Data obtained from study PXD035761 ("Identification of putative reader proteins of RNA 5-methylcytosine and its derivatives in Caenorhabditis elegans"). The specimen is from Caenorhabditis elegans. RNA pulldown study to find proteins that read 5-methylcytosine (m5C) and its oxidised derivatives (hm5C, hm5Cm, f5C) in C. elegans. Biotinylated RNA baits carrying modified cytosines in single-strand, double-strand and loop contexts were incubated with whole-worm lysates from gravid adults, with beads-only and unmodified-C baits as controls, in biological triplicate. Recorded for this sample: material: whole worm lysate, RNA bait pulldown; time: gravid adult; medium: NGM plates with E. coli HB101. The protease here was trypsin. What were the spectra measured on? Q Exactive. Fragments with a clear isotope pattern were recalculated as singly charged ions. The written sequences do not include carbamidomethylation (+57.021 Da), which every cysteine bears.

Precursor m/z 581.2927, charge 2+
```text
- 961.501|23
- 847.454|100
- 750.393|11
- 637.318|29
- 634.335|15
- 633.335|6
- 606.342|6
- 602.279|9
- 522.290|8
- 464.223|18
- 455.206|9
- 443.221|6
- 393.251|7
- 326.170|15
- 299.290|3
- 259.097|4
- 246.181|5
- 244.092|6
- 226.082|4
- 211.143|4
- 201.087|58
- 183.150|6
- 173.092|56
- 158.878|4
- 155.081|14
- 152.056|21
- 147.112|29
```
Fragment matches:
- y1 +K, 147.112
- y2 +V, 246.181
- y3 +F, 393.251
- y4 +E, 522.290
- y5 +D, 637.318
- y7 +PL, 847.454
- y8 +N, 961.501
- b2 +AE, 201.087
- a2, 173.092
- int PL-CO, 183.150
- int PL, 211.143
- int EN-H2O, 226.082
- int EN, 244.092
- int PLD, 326.170
- int PLDEF, 602.279
Interpretation: AENPLDEFVK
Assignment confidence: near certain
Mods: none | Elemental formula: C52H80N12O18 | Explained intensity: 75% | Bonds covered: 7 of 9 | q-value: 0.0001 | Observed mass: 1160.571 Da | Order not fixed by the main ion series: A1-E2, P4-L5